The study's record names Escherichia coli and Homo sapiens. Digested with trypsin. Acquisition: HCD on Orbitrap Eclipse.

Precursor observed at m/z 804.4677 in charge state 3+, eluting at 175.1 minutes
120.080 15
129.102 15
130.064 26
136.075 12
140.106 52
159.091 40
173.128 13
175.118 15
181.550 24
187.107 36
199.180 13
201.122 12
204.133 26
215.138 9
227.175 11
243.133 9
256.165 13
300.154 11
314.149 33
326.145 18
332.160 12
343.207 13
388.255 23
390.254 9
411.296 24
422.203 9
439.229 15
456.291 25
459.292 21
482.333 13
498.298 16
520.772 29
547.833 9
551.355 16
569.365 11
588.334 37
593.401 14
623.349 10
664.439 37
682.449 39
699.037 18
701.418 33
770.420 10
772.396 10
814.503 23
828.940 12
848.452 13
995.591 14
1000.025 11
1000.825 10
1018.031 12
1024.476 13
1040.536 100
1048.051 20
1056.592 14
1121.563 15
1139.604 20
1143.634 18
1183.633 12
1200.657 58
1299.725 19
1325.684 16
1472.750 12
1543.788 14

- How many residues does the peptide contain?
  The peptide is 22 residues long.

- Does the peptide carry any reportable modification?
  Modified: yes (propionylation on K3 and propionylation on K20).

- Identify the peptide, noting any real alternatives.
  LLK[Propionyl]ASIPFSVVGSNQLIEAK[Propionyl]GK [90%]

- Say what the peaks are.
  * 120.08 = imm. F
* 129.10 = y1-H2O
* 173.13 = internal SI-CO
* 187.11 = y2-NH3
* 199.18 = a2
* 201.12 = internal SI
* 204.13 = y2
* 215.14 = internal IE-CO
* 227.18 = b2
* 243.13 = internal IE
* 256.17 = internal K[Propionyl]A
* 314.15 = internal PFS-H2O
* 332.16 = internal PFS
* 388.26 = y3
* 390.25 = b7++
* 411.30 = b3
* 459.29 = y4
* 482.33 = b4
* 498.30 = b9-H2O++
* 547.83 = b10-H2O++
* 551.36 = b5-H2O
* 569.37 = b5
* 588.33 = y5
* 664.44 = b6-H2O
* 682.45 = b6
* 701.42 = y6
* 814.50 = y7
* 995.59 = b9-H2O
* 1143.63 = y10
* 1183.63 = y11-NH3
* 1200.66 = y11
* 1299.73 = y12